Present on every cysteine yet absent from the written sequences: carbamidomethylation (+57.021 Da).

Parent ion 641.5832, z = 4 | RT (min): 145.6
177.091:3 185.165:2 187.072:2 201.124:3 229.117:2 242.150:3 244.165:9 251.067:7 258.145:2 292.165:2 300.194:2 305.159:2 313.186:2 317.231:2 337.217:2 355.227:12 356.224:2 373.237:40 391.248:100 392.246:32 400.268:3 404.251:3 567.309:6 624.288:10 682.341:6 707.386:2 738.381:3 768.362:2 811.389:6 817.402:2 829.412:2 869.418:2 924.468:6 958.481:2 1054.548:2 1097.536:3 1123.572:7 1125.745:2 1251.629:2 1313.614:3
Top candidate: IGEDSKQALQQLQAQLEDYKEK selected as M+1
Conf.: highly likely
Calculated monoisotopic mass: 2561.2973 Da
Matched intensity: 15%
Bonds covered: 8 of 21
Protein match: Cingulin (CGN, Q9P2M7)
Residues: 861-882
Species: Homo sapiens
Observed mass: 2562.304 Da (M+1 peak)
Order not fixed by the main ion series: I1-A8, L9-L12, A14-Q15, K20-K22
Fragment annotation: 258.145: y2-H2O, 404.251: y3, 567.309: y4, 682.341: y5, 738.381: y12-NH3++, 811.389: y6, 829.412: b8, 924.468: y7, 958.481: y16-NH3++, 1123.572: y9, 1251.629: y10

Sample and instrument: Sample: Homo sapiens. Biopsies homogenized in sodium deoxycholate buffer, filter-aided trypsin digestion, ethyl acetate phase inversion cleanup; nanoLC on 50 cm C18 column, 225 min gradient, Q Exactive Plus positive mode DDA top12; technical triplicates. Sample details: material: colon mucosa biopsy; clinical group: rheumatoid arthritis, gastrointestinal healthy; method: label-free LC-MS/MS, Q Exactive Plus, positive DDA. The proteins underwent trypsin digestion. How were the ions fragmented? By HCD.